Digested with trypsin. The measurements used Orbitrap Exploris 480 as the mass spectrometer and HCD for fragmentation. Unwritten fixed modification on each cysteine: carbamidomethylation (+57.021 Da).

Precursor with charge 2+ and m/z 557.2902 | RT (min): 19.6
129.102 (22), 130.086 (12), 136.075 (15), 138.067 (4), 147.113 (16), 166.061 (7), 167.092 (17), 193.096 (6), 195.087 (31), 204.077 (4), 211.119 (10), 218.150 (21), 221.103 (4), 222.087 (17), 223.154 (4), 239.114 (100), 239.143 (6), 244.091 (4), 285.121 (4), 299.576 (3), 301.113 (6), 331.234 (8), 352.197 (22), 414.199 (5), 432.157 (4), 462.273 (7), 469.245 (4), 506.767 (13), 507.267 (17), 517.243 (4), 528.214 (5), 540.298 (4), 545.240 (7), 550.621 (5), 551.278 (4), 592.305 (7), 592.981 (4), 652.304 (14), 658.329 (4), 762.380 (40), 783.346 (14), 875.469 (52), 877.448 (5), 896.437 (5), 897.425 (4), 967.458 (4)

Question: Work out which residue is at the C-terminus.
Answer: The residue is lysine (K).

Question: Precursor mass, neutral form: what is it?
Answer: 1112.566 Da, found by subtracting 1.00728 from the m/z and multiplying the difference by 2.

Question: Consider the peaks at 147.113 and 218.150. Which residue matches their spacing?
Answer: The gap is 71.037, which matches alanine (A), residue mass 71.037.

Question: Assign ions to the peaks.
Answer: {"b_2": 239.114, "y_8": 875.469, "y_7": 762.380, "y_1-H2O": 129.102, "b_3": 352.197, "y_2": 218.150, "y_1": 147.113, "b_7": 783.346, "b_6": 652.304, "y_9^2": 506.767, "y_1-NH3": 130.086, "a_2": 211.119, "y_3": 331.234, "y_4": 462.273, "internal GNE": 301.113, "internal IGNE": 414.199, "b_2-H2O": 221.103, "internal NE": 244.091, "b_9": 967.458, "internal GNEM": 432.157}

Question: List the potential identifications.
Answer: THIGNEMLAK 99%

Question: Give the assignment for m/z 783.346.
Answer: At m/z 783.346: b_7, corresponding to the first 7 residues (THIGNEM), charge 1+.

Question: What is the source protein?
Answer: PTS system galactitol-specific EIIA component (gatA, P69814, Escherichia coli), residues 20 to 29.